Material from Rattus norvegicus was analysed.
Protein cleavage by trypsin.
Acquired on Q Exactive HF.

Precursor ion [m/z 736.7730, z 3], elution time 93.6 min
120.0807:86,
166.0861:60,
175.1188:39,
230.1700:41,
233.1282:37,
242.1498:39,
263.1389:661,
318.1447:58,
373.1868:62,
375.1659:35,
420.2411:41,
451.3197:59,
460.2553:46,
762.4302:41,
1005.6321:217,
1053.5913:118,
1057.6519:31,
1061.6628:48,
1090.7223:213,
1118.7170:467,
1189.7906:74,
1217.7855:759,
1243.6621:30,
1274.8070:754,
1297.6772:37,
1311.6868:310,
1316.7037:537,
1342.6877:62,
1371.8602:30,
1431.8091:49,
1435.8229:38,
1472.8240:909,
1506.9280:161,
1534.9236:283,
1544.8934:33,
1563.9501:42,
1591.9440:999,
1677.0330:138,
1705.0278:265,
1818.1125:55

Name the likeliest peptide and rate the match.
1. (tmtpro)-K(tmtpro)GPNIVGPYGILQPF	0.99

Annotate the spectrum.
120.08 is F immonium | 166.09 is y1 | 242.15 is LQ internal | 263.14 is y2 | 318.14 is GPY internal | 373.19 is y3-H2O | 375.17 is GPYG internal | 1005.63 is b4 | 1090.72 is a5 | 1118.72 is b5 | 1189.79 is a6 | 1217.79 is b6 | 1274.81 is b7 | 1371.86 is b8 | 1506.93 is a9 | 1534.92 is b9 | 1563.95 is a10 | 1591.94 is b10 | 1677.03 is a11 | 1705.03 is b11 | 1818.11 is b12

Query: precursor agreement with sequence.
From the calculated m/z, 736.7727, an error of +0.4 ppm follows.

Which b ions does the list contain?
b4, b5, b6, b7, b8, b9, b10, b11 and b12.

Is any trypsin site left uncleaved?
The missed-cleavage count is 1, with no cut after K1.

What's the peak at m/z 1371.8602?
What appears at m/z 1371.8602 is b8, namely the first 8 residues (KGPNIVGP), charge 1+.